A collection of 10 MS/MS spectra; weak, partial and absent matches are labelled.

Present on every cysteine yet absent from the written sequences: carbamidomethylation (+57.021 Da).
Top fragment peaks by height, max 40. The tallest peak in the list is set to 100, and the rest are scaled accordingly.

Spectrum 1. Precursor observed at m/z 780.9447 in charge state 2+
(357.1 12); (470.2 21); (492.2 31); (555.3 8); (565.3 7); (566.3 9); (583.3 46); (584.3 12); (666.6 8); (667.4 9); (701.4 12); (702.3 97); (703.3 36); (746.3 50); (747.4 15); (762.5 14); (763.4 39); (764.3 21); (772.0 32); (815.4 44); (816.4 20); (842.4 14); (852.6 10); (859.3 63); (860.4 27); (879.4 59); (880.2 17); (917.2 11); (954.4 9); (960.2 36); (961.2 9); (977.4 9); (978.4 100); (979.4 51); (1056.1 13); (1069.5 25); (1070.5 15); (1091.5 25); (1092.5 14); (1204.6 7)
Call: LDQLIYIPLPDEK[+4.0251] (confidence 0.99)
Labelled peaks: 978.4: y8 | 702.3: y6 | 859.3: b7 | 979.4: y8 iso1 | 746.3: b6 | 583.3: b5 | 815.4: y7 | 703.3: y6 iso1 | 772.0: prec-H2O++ | 492.2: y4 | 860.4: b7 iso1 | 1069.5: b9 | 1091.5: y9 | 470.2: b4 | 816.4: y7 iso1 | 1070.5: b9 iso1 | 747.4: b6 iso1 | 1092.5: y9 iso1 | 842.4: b7-NH3 | 584.3: b5 iso1 | 357.1: b3 | 566.3: b5-NH3 | 555.3: a5 | 565.3: b5-H2O | 1204.6: y10

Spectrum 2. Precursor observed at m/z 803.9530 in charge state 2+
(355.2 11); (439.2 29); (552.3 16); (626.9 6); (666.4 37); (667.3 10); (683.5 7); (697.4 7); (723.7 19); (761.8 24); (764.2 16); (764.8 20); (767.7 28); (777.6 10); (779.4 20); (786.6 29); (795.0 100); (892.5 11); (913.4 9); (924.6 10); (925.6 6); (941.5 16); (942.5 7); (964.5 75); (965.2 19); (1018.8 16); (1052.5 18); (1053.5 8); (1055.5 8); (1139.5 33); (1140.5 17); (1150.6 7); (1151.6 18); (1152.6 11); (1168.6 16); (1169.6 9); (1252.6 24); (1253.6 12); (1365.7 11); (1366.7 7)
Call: QLILSCLLNICQK[+4.0251] (confidence 0.99)
Labelled peaks: 795.0: prec-H2O++ | 666.4: y5 | 1139.5: y9 | 439.2: y3 | 1252.6: y10 | 779.4: y6 | 1151.6: b10-NH3 | 1052.5: y8 | 1140.5: y9 iso1 | 1168.6: b10 | 941.5: b8 | 552.3: y4 | 1253.6: y10 iso1 | 355.2: b3 | 1365.7: y11 | 892.5: y7 | 1152.6: b10-NH3 iso1 | 924.6: b8-NH3 | 667.3: y5 iso1 | 1169.6: b10 iso1 | 1053.5: y8 iso1 | 1055.5: b9 | 942.5: b8 iso1 | 1150.6: b10-H2O | 683.5: y11++ | 1366.7: y11 iso1 | 697.4: b6-H2O | 626.9: y10++ | 925.6: b8-NH3 iso1

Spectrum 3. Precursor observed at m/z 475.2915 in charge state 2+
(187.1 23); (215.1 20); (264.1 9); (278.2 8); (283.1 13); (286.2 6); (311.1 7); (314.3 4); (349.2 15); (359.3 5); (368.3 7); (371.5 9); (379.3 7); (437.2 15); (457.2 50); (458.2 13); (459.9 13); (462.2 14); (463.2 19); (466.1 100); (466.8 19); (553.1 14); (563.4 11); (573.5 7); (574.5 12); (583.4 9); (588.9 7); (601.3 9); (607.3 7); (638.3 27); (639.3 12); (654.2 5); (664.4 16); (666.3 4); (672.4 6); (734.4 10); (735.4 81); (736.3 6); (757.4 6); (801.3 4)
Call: TLATTLAPR[+6.0201] (confidence 0.99)
Labelled peaks: 466.1: prec-H2O++ | 735.4: y7 | 187.1: a2 | 215.1: b2 | 664.4: y6 | 349.2: y3 | 462.2: y4 | 563.4: y5 | 583.4: b6-H2O | 601.3: b6 | 278.2: y2 | 368.3: y7++ | 736.3: y7 iso1 | 672.4: b7 | 286.2: b3

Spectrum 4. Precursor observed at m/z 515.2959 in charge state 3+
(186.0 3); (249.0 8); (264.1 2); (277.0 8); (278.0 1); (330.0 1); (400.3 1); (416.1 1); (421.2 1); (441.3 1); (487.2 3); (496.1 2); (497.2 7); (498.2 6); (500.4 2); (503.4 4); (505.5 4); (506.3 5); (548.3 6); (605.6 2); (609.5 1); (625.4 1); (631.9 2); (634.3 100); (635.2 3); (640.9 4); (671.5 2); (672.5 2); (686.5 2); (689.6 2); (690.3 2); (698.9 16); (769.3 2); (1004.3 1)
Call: FEGDTLVNR[+6.0201]IELK[+4.0251] (confidence 0.99)
Labelled peaks: 634.3: y11++ | 698.9: y12++ | 249.0: a2 | 277.0: b2 | 548.3: y9++ | 506.3: y4 | 640.9: b11++

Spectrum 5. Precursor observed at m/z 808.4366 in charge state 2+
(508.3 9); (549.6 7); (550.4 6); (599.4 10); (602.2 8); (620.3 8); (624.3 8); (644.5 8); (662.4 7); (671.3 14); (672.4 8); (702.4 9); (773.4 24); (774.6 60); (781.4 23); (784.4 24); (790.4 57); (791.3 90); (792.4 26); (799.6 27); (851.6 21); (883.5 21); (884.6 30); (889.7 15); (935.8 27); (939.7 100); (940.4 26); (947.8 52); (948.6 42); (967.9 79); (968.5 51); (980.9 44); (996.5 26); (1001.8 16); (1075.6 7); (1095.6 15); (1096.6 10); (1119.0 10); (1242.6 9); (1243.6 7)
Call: GMGGAFVLVLYDEIK[+4.0251] (confidence 0.65) / GMGGAFVLVLYDELK[+4.0251] (confidence 0.20) / other (confidence 0.15)
Leucine and isoleucine cannot be told apart here.
Labelled peaks (best match): 799.6: prec-H2O++ | 996.5: y8 | 784.4: y6 | 883.5: y7 | 1095.6: y9 | 671.3: y5 | 1096.6: y9 iso1 | 508.3: y4 | 1242.6: y10 | 602.2: b7-H2O | 620.3: b7 | 672.4: y5 iso1 | 1243.6: y10 iso1

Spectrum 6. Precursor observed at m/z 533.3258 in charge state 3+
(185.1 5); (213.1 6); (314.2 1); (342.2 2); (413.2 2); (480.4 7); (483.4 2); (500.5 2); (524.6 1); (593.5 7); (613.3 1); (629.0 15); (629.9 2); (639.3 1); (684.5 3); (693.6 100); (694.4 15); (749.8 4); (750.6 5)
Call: VLEALLPLK[+8.0142]GLEER[+10.0083] (confidence 0.99)
Labelled peaks: 693.6: y12++ | 629.0: y11++ | 480.4: y8++ | 593.5: y10++ | 213.1: b2 | 749.8: y13++ | 684.5: y12-H2O++ | 500.5: y13+++ | 342.2: b3 | 613.3: y5

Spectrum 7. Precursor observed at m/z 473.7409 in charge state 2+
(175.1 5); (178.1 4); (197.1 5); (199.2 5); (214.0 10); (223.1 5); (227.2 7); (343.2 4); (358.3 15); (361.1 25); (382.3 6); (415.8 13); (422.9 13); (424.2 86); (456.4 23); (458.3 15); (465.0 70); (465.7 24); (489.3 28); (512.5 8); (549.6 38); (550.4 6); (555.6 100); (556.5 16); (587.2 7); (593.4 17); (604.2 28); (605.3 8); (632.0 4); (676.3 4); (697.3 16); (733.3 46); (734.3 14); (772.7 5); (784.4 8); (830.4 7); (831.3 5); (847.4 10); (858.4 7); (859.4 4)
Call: VNEDKWR (confidence 0.99)
Labelled peaks: 424.2: y6++ | 465.0: prec-H2O++ | 733.3: y5 | 604.2: y4 | 489.3: y3 | 361.1: y2 | 465.7: prec-NH3++ | 358.3: y5-H2O++ | 458.3: b4 | 734.3: y5 iso1 | 847.4: y6 | 214.0: b2 | 605.3: y4 iso1 | 830.4: y6-NH3 | 587.2: y4-NH3 | 175.1: y1 | 197.1: b2-NH3 | 831.3: y6-NH3 iso1

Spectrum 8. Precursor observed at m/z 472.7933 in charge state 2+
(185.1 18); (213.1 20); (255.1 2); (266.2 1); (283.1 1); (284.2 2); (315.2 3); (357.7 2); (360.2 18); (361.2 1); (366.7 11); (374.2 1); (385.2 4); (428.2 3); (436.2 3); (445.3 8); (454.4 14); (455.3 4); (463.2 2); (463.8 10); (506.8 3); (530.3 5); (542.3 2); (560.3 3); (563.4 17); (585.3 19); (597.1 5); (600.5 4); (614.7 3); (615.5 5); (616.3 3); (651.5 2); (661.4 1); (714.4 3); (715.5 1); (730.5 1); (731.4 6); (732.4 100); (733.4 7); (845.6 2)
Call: VLFLSTVR[+10.0083] (confidence 0.99)
Labelled peaks: 732.4: y6 | 213.1: b2 | 585.3: y5 | 360.2: b3 | 185.1: y1 or a2 | 366.7: y6++ | 463.8: prec-H2O++ | 445.3: a4 | 733.4: y6 iso1 | 385.2: y3 | 560.3: b5 | 714.4: y6-H2O | 845.6: y7 | 542.3: b5-H2O | 284.2: y2 | 266.2: y2-H2O | 361.2: b3 iso1 | 715.5: y6-H2O iso1

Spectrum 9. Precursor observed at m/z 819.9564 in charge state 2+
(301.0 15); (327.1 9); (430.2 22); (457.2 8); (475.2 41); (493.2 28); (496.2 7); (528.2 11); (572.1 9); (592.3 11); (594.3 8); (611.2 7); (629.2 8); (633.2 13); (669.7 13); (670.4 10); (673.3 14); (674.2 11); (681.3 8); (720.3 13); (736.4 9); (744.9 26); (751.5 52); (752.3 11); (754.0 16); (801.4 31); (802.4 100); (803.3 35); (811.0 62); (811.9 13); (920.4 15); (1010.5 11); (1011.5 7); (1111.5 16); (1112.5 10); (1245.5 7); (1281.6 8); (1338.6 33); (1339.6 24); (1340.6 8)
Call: HYGGLTGLNK[+4.0251]AETAAK[+4.0251] (confidence 0.99)
Labelled peaks: 811.0: prec-H2O++ | 751.5: y15++ | 1338.6: y14 | 744.9: b15++ | 1339.6: y14 iso1 | 1111.5: y11 | 301.0: b2 | 1010.5: y10 | 528.2: b5 | 1112.5: y11 iso1 | 629.2: b6 | 594.3: y6 | 1281.6: y13 | 457.2: b9++ | 1011.5: y10 iso1 | 1245.5: b12 | 611.2: b6-H2O

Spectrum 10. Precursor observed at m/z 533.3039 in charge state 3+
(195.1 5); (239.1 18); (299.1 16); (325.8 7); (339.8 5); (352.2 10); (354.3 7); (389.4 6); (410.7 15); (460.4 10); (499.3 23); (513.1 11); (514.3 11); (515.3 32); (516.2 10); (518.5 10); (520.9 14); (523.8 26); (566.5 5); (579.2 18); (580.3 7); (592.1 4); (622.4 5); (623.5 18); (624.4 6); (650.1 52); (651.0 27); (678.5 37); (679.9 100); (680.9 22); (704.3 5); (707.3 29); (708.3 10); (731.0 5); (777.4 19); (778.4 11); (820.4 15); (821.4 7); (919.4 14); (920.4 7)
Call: MAPR[+10.0083]LQLEK[+8.0142]AAWR[+10.0083] (confidence 0.95)
Labelled peaks: 650.1: y10++ | 707.3: b6 or b12++ | 579.2: b5 | 410.7: b7++ | 820.4: b7 | 513.1: y4 | 580.3: b5 iso1 | 821.4: b7 iso1 | 354.3: b6++

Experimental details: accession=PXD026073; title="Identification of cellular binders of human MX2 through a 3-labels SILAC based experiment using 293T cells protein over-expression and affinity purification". organism=Homo sapiens. Proteins were subjected to digestion with trypsin. The data come from LTQ Orbitrap Velos. Low-resolution MS/MS; allow 0.5 m/z on fragment masses.